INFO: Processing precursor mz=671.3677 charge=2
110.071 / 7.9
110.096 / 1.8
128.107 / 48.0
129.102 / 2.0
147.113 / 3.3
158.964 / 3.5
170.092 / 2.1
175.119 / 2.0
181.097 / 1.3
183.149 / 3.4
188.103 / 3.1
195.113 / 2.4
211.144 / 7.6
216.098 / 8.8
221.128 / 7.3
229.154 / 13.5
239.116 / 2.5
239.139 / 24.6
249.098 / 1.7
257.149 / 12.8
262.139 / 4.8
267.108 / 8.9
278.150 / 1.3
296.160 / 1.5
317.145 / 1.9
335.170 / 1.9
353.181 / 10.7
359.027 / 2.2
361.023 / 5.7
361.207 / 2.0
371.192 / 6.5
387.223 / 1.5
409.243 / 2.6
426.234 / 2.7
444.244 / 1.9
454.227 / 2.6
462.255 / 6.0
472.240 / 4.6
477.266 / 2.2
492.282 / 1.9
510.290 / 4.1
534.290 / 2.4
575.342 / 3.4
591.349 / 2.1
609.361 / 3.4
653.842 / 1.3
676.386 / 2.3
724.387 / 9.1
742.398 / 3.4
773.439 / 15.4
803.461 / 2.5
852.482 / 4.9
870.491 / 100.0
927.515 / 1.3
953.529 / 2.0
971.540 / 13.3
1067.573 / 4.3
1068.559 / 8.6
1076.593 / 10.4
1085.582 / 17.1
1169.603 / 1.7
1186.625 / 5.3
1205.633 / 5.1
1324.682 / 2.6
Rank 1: [Acetyl]-LTNTPPTLTVDK (prob. 80%)
Precursor neutral mass: 1340.721 Da
Peak labels: 870.49 = y(8), 128.11 = a(1), 239.14 = b(2)-H2O, 1085.58 = y(10), 773.44 = y(7), 229.15 = a(2), 971.54 = y(9), 257.15 = b(2), 353.18 = b(3)-H2O, 216.10 = internal TN, 1068.56 = y(10)-NH3, 371.19 = b(3), 462.26 = y(4), 1186.63 = y(11), 852.48 = y(8)-H2O, 262.14 = y(2), 472.24 = b(4), 1067.57 = y(10)-H2O, 510.29 = internal PPTLT, 609.36 = internal PPTLTV, 575.34 = y(5), 147.11 = y(1), 188.10 = internal TN-CO, 454.23 = b(4)-H2O, 409.24 = internal PPTL, 195.11 = internal PP, 534.29 = y(10)-H2O^2, 676.39 = y(6), 477.27 = y(9)-H2O^2, 361.21 = y(3), 129.10 = y(1)-H2O, 953.53 = y(9)-H2O, 317.15 = internal TNT, 444.24 = y(4)-H2O, 1169.60 = y(11)-NH3, 387.22 = y(7)^2, 296.16 = internal TPP, 278.15 = internal TPP-H2O

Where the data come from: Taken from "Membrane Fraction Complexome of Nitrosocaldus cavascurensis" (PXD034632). Derived from Candidatus Nitrosocaldus cavascurensis. Recorded for this sample: material: cell membrane fraction; medium: freshwater medium with 1 mM ammonium chloride and 1 mM pyruvate; setting: bioreactor batch culture at 68 °C, pH 7.0; extract: n-dodecyl-beta-D-maltoside solubilized membrane proteins, blue-native PAGE gel bands. Proteolytic enzyme: trypsin. Recorded on Q Exactive HF. Charge deconvolution was applied to those fragments whose charge was readable.